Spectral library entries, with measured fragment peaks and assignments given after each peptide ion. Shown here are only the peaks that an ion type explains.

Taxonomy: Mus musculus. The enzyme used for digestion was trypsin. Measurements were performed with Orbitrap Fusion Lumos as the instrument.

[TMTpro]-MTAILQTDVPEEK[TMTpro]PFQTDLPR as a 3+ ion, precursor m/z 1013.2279
101.071	8	Q immonium
175.120	22	y1
242.151	9	int(LQ)
255.146	11	y2-NH3
272.173	19	y2
286.178	5	int(TAI)
305.216	19	whole tag
345.142	6	int(QTD)
385.258	61	y3
408.264	9	a1
436.258	29	b1
500.284	5	y4
537.306	27	b2
580.349	9	a3
601.332	8	y5
608.342	80	b3
693.432	13	a4
703.417	6	y9 2+
721.427	100	b4
729.393	7	y6
788.451	13	int(PEEK[TMTpro])
834.511	44	b5
880.983	19	y12 2+
930.518	9	y13 2+
962.573	14	b6
973.514	45	y8
1161.627	5	b8-NH3
1178.647	24	b8
1277.718	7	b9
1405.813	8	y9
1760.965	14	y12
Probability correct: 99%

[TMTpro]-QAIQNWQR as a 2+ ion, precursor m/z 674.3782
101.072	21	Q immonium
112.087	15	R-NH3 immonium
158.093	15	y1-NH3
159.093	51	W immonium
175.120	100	y1
286.153	19	y2-NH3
305.216	28	whole tag
356.194	20	int(IQN)
433.276	33	b1
489.259	14	y3
504.314	45	b2
617.399	36	b3
745.460	18	b4
859.509	14	b5
915.488	15	y7
Probability correct: 99%

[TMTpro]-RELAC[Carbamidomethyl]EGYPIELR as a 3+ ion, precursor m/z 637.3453
102.056	19	E immonium
136.076	70	Y immonium
158.093	20	y1-NH3
175.120	74	y1
183.150	32	int(PI-CO)
211.145	18	int(PI)
271.177	15	y2-NH3
288.205	100	y2
340.188	28	int(PIE)
532.283	14	b6 2+
560.794	48	b7 2+
573.334	26	b2-NH3
610.365	18	y5-NH3
627.385	67	y5
642.326	70	b8 2+
686.418	22	b3-NH3
690.851	14	b9 2+
757.456	26	b4-NH3
790.452	13	y6
847.471	54	y7
976.512	19	y8
1136.548	21	y9
1207.576	25	y10
1255.651	21	a8
1283.638	16	b8
1320.677	16	y11
1449.714	15	y12
Probability correct: 99%

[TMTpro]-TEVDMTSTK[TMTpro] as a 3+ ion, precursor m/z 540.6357
104.053	38	M immonium
305.216	24	whole tag
406.257	7	b1
451.322	57	y1
535.305	46	b2
552.371	16	y2
634.374	20	b3
639.401	23	y3
740.440	7	y4
749.406	100	b4
Probability correct: 99%